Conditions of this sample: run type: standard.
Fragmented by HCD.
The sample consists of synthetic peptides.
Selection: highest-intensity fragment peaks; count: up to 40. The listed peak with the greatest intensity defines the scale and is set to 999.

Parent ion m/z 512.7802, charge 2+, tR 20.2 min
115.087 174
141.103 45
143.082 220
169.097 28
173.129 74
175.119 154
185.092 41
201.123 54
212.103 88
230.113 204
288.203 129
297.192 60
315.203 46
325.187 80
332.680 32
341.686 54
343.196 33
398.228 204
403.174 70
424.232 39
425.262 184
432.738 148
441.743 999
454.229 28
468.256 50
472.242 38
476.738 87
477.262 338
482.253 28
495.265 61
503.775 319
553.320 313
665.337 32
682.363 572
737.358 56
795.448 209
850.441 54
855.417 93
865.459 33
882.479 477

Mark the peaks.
{"175.119": "y1", "288.203": "y2", "425.262": "y3", "553.320": "y4", "682.363": "y5", "341.686": "y5++", "795.448": "y6", "398.228": "y6++", "882.479": "y7", "441.743": "y7++", "477.262": "y8++", "143.082": "b2", "230.113": "b3", "343.196": "b4", "472.242": "b5", "737.358": "b7", "850.441": "b8", "665.337": "y5-NH3", "332.680": "y5-H2O++", "865.459": "y7-NH3", "432.738": "y7-H2O++", "468.256": "y8-H2O++", "212.103": "b3-H2O", "325.187": "b4-H2O", "454.229": "b5-H2O", "115.087": "a2", "315.203": "a4", "503.775": "parent-H2O++", "173.129": "int SL-CO", "201.123": "int SL"}

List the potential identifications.
AASLEQHLR (prob. 0.99)

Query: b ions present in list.
b2, b3, b4, b5, b7 and b8.

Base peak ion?
The signal at m/z 441.743 is annotated y7++: the last 7 residues (SLEQHLR), charge 2+.

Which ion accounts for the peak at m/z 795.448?
What appears at m/z 795.448 is y6, namely the last 6 residues (LEQHLR), charge 1+.

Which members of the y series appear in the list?
y1, y2, y3, y4, y5, y6, y7 and y8.